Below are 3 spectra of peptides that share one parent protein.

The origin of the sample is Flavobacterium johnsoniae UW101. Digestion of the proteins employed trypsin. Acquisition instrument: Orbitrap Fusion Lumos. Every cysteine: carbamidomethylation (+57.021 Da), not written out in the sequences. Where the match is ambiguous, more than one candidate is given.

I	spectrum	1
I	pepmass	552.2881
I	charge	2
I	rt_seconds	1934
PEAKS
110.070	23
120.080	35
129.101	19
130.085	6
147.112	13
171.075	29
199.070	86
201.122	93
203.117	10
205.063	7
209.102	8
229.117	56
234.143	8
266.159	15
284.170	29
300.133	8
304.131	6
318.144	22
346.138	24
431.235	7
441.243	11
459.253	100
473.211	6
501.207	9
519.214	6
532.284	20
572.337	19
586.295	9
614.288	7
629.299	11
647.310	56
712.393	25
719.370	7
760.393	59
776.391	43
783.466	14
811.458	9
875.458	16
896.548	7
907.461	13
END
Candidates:
- DLVGM[Oxidation]IPGASK | almost certain, 99%
Matched peaks:
129.101	y1-H2O
130.085	y1-NH3
147.112	y1
201.122	a2
229.117	b2
234.143	y2
304.131	internal-VGM[Oxidation]
318.144	internal-GM[Oxidation]I
441.243	y5-H2O
459.253	y5
572.337	y6
712.393	y8-CH4SO
719.370	y7
776.391	y8
811.458	y9-CH4SO
875.458	y9

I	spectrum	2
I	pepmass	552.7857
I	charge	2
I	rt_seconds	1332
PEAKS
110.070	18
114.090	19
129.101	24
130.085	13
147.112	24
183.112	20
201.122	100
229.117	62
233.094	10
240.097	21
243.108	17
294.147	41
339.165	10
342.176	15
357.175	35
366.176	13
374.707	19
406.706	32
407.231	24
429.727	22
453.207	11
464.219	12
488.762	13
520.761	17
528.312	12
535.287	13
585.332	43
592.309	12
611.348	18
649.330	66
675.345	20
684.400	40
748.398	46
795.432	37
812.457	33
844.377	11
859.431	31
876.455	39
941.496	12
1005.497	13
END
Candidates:
- VEQVNQLM[Oxidation]K | almost certain, 99%
Matched peaks:
129.101	y1-H2O
130.085	y1-NH3
147.112	y1
201.122	a2
229.117	b2
243.108	internal-NQ
294.147	y2
339.165	b3-H2O
342.176	internal-QVN
357.175	b3
374.707	y6 2+
407.231	y3
535.287	y4
585.332	y5-CH4SO
649.330	y5
684.400	y6-CH4SO
748.398	y6
812.457	y7-CH4SO
859.431	y7-NH3
876.455	y7
941.496	y8-CH4SO
1005.497	y8

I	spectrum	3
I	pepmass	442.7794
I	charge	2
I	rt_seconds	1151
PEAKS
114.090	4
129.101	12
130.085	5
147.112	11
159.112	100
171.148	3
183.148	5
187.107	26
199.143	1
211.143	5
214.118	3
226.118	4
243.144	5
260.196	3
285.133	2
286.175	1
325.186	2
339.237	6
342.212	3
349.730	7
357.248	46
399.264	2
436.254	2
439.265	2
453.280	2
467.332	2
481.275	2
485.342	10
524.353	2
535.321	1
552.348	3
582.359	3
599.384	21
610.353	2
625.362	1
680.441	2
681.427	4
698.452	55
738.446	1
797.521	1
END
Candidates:
- SVVNKPIK | almost certain, 99%
Matched peaks:
129.101	y1-H2O
130.085	y1-NH3
147.112	y1
159.112	a2
171.148	internal-VV-CO
183.148	internal-PI-CO
187.107	b2
199.143	internal-VV
211.143	internal-PI
214.118	internal-VN
243.144	internal-NK
260.196	y2
286.175	b3
339.237	y3-H2O
342.212	internal-VNK
349.730	y6 2+
357.248	y3
399.264	y7 2+
439.265	internal-VNKP
453.280	internal-NKPI
467.332	y4-H2O
485.342	y4
582.359	y5-NH3
599.384	y5
625.362	b6
681.427	y6-NH3
698.452	y6
738.446	b7
797.521	y7

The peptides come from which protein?
Signal recognition particle protein (ffh, A5FNE4).

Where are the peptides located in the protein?
SVVNKPIK (263-270), DLVGMIPGASK (347-357), VEQVNQLMK (406-414).

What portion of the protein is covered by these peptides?
Residue count: 28 covered of 450 total (6%).